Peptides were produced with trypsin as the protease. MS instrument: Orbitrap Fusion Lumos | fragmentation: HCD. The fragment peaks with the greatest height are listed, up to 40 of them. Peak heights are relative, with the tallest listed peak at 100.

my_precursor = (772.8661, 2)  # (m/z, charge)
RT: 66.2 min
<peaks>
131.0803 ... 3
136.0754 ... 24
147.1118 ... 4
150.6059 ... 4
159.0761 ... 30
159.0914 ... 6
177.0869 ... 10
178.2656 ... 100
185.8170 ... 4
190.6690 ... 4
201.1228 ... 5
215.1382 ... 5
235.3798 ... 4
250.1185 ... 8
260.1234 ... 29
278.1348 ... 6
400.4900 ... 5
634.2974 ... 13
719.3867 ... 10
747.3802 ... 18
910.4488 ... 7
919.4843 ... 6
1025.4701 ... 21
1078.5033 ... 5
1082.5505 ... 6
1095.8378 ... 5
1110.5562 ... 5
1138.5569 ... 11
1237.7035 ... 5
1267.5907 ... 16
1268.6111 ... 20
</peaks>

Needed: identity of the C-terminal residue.
Threonine (T).

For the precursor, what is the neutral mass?
Subtract 1.00728 from the m/z and multiply the result by 2: 1543.718 Da.

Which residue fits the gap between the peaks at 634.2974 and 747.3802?
The peaks are 113.0828 apart, matching leucine or isoleucine (L/I) with residue mass 113.0841.

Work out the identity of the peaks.
- y2, 177.0869
- y3, 278.1348
- b5, 634.2974
- b6, 747.3802
- b7, 910.4488
- b8, 1025.4701
- b9, 1138.5569
- b10, 1267.5907
- y2-18, 159.0761
- y3-18, 260.1234
- a6, 719.3867
- a9, 1110.5562
- imm(Y), 136.0754

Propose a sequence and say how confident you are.
YGYIHLYDLETGT
Confidence: confident, 99%

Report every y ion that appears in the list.
y2 and y3.

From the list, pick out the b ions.
b5, b6, b7, b8, b9 and b10.

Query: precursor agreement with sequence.
-1.2 ppm, based on a calculated m/z of 772.8670.

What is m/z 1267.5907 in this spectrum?
The annotation at m/z 1267.5907 is b10, which stands for the first 10 residues (YGYIHLYDLE), charge 1+.